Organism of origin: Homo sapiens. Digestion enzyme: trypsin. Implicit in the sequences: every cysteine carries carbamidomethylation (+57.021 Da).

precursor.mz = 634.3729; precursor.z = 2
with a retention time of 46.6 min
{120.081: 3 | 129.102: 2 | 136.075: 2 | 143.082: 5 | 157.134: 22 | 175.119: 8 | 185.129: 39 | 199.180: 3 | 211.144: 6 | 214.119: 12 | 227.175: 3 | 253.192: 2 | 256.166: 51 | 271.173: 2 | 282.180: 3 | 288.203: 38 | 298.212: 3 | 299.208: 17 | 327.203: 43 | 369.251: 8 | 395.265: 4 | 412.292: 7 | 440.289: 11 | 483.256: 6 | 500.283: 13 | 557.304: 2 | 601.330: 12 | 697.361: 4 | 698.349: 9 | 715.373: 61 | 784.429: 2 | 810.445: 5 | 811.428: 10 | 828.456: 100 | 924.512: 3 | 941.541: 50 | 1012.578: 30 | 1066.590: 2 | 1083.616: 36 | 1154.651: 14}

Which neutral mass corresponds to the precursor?
1266.731 Da. Working: subtract the proton mass 1.00728 from the m/z, then multiply by 2.

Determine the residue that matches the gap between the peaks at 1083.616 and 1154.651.
Spacing 71.035 -> alanine (A), residue mass 71.037.

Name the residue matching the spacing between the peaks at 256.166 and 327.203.
The interval measures 71.037 and matches alanine (A), residue mass 71.037.

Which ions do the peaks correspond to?
828.456: y7, 715.373: y6, 256.166: b3, 941.541: y8, 327.203: b4, 185.129: b2, 288.203: y2, 1083.616: y10, 1012.578: y9, 157.134: a2, 299.208: a4, 1154.651: y11, 500.283: y4, 601.330: y5, 214.119: int. AAA, 440.289: b5, 811.428: y7-NH3, 698.349: y6-NH3, 369.251: int. AAIL, 175.119: y1, 412.292: a5, 483.256: y4-NH3, 810.445: y7-H2O, 143.082: int. AA, 697.361: y6-H2O, 924.512: y8-NH3, 199.180: int. IL-CO, 298.212: int. AIL, 227.175: int. IL, 271.173: y2-NH3, 1066.590: y10-NH3

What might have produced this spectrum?
IAAAILNTPDLR
How sure: confident